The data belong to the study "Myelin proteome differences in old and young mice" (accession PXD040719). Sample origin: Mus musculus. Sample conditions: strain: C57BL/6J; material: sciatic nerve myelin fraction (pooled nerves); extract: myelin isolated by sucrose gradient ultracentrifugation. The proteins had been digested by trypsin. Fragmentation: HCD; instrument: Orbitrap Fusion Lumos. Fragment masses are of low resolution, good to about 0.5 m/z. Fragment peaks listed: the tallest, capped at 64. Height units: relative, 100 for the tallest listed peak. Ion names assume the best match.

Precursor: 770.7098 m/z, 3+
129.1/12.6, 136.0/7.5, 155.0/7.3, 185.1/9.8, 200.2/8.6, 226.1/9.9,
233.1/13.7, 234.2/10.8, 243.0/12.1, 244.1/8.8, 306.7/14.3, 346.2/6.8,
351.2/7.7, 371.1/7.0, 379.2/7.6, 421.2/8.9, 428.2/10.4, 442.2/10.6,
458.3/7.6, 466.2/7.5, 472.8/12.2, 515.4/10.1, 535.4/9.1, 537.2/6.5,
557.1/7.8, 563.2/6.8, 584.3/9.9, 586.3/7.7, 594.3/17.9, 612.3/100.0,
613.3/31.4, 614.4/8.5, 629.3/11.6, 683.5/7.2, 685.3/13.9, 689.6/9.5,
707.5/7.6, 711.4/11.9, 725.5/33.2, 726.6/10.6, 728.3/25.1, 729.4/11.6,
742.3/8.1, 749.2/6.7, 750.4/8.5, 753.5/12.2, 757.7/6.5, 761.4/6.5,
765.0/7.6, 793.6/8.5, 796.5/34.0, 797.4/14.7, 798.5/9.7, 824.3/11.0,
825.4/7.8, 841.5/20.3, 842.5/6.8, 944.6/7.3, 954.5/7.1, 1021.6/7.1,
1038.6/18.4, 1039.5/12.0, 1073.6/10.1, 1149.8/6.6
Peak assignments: none
Peptide candidates: no reliable match